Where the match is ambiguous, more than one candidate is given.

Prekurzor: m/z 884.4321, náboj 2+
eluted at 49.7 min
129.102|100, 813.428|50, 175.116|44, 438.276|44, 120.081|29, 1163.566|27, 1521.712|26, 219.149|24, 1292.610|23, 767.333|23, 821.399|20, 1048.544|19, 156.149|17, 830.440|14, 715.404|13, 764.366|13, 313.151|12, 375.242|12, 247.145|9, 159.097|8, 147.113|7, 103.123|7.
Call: FVGTAEDFADNLALER
Estimated probability: 90%
Modified residues: none
Share of listed intensity explained: 42%
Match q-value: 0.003
Observed mass: 1766.850 Da
Identified fragments:
120.081	imm(F)
175.116	y1
219.149	a2
247.145	b2
715.404	y6
830.440	y7
1048.544	y9
1163.566	y10
1292.610	y11
1521.712	y14

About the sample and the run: Digestion of the proteins employed trypsin.